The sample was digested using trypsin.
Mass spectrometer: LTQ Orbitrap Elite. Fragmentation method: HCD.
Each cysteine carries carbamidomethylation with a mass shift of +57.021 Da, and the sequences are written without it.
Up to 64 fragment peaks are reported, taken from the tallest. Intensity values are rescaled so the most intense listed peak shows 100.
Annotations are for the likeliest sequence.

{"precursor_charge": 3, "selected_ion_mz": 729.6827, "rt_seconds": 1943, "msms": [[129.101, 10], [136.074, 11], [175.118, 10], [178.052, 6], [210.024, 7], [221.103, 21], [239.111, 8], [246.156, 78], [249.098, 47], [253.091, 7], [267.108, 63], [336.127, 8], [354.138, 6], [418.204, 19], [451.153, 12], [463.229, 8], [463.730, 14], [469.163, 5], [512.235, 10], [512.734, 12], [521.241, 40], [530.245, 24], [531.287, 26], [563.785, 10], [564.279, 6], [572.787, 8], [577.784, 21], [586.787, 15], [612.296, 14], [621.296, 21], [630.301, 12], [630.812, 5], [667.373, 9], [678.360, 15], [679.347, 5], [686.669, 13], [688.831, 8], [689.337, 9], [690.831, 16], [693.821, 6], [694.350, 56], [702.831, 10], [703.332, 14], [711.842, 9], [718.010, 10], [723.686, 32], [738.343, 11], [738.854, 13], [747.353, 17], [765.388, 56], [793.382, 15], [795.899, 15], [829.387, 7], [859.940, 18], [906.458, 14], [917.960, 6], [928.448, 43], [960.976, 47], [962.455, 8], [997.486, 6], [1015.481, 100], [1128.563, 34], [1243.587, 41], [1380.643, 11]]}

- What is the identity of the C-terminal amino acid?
  Residue: arginine (R).

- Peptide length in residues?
  19 residues in total.

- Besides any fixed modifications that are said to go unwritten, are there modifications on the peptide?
  No, none.

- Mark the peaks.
  175.12 y1 +R
246.16 y2 +A
418.20 y4 +GD
531.29 y5 +L
694.35 y6 +Y
765.39 y7 +A
928.45 y8 +Y
1015.48 y9 +S
1128.56 y10 +I
1243.59 y11 +D
1380.64 y12 +H
690.83 y12++
795.90 y14++ +PL
859.94 y15++ +K
960.98 y17++ +SD
686.67 y18+++ +H
267.11 b2 +EH
354.14 b3 +S
469.16 b4 +D
530.25 b9++
586.79 b10++ +I
630.30 b11++ +S
711.84 b12++ +Y
747.35 b13++ +A
249.10 b2-H2O
336.13 b3-H2O
451.15 b4-H2O
463.73 b8-H2O++
521.24 b9-H2O++
577.78 b10-H2O++
621.30 b11-H2O++
702.83 b12-H2O++
738.34 b13-H2O++
962.46 b17-H2O++
239.11 a2
723.69 prec-H2O+++
253.09 internal-HD
463.23 internal-PLHD
136.07 Y immonium
703.33 b12-H2O++ isotope

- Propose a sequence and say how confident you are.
  1. EHSDKPLHDISYAYLGDAR, 0.99